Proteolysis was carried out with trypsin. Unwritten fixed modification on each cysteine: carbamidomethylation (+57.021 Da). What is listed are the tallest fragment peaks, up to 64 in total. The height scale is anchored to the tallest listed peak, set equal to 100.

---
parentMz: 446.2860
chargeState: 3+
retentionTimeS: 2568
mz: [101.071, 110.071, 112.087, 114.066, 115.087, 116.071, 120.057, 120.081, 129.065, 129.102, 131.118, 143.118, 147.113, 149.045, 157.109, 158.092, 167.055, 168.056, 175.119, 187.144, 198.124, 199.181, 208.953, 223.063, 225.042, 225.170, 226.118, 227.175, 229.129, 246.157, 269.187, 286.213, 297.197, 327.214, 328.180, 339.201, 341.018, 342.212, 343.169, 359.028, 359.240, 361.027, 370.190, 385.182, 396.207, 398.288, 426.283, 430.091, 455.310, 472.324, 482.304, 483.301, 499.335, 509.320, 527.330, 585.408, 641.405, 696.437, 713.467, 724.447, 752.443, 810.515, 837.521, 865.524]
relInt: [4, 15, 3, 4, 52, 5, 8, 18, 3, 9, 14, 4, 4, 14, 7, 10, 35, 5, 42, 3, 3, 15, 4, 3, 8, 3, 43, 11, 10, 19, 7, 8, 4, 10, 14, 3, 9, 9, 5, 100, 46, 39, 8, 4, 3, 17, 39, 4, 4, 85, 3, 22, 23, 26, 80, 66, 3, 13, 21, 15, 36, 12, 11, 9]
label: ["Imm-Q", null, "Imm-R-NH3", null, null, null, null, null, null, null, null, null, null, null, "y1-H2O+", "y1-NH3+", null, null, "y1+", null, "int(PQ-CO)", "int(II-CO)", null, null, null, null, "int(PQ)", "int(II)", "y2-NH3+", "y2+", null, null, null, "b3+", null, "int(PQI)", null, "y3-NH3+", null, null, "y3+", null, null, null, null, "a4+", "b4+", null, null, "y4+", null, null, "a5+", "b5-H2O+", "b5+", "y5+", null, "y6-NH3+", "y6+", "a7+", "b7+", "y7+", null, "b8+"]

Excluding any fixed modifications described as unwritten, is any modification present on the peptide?
Nope.

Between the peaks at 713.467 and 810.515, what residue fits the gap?
Peak-to-peak difference 97.048; matches proline (P), residue mass 97.053.

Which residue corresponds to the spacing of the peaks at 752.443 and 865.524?
The gap equals 113.081 and corresponds to leucine or isoleucine (L/I), which has a residue mass of 113.084.

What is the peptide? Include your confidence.
RLGVTPQIILAR [very high]

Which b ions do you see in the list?
b3, b4, b5, b7 and b8.

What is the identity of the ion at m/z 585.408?
That's y5+ at m/z 585.408, in other words the last 5 residues (IILAR), charge 1+.

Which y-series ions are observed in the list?
y1, y2, y3, y4, y5, y6 and y7.